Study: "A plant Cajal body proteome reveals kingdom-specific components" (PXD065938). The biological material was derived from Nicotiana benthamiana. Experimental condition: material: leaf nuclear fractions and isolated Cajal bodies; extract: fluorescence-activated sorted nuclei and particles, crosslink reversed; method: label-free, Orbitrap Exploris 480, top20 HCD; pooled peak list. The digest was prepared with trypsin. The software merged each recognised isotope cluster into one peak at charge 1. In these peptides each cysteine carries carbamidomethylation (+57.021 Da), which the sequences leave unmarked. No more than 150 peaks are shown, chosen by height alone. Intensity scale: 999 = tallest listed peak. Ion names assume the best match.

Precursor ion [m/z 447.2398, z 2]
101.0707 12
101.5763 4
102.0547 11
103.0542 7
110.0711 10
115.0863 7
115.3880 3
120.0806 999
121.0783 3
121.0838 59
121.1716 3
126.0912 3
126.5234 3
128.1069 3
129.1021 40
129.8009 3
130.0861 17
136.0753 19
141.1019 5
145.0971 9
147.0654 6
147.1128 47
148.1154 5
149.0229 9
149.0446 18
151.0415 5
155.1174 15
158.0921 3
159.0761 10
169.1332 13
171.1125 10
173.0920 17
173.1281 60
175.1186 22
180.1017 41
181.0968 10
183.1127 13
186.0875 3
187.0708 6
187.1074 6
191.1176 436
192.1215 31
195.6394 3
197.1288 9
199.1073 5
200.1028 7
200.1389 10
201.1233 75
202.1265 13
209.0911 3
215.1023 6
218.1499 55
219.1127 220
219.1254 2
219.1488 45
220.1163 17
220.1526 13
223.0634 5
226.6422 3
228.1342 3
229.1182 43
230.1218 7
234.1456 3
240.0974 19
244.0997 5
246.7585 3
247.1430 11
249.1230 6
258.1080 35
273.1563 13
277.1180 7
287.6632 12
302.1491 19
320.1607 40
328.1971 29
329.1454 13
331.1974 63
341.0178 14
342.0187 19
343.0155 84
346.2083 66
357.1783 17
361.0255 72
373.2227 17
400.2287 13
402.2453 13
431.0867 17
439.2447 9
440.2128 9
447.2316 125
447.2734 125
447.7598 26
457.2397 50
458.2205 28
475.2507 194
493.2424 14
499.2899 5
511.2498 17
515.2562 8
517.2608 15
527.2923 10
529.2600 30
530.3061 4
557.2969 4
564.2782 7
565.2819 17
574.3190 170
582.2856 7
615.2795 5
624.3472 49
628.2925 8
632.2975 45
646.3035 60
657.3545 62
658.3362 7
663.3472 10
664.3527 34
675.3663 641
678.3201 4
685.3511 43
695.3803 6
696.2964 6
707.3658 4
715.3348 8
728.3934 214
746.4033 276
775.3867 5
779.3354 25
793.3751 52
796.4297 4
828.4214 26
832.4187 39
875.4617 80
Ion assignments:
mz,ion
147.1128,y1
218.1499,y2
346.2083,y3
475.2507,y4
574.3190,y5
287.6632,y5(2+)
675.3663,y6
746.4033,y7
219.1127,b2
320.1607,b3
129.1021,y1-H2O
130.0861,y1-NH3
200.1389,y2-H2O
201.1233,y2-NH3
328.1971,y3-H2O
457.2397,y4-H2O
458.2205,y4-NH3
557.2969,y5-NH3
657.3545,y6-H2O
658.3362,y6-NH3
728.3934,y7-H2O
302.1491,b3-H2O
191.1176,a2
145.0971,int(AT-CO)
173.0920,int(AT)
200.1028,int(QA)
229.1182,int(VE)
240.0974,int(EQ-H2O)
258.1080,int(EQ)
329.1454,int(EQA)
357.1783,int(VEQ)
101.0707,imm(Q)
102.0547,imm(E)
120.0806,imm(F)
121.0838,imm(F) iso1
148.1154,y1 iso1
192.1215,a2 iso1
202.1265,y2-NH3 iso1
220.1163,b2 iso1
230.1218,int(VE) iso1
Best match: FATVEQAK (prob. 99%)
Mods: none; Chemical formula: C40H64N10O13; Calculated monoisotopic mass: 892.4654 Da; Matched intensity: 70%; Bond coverage: 7 of 7; Order not shown by the fragments: none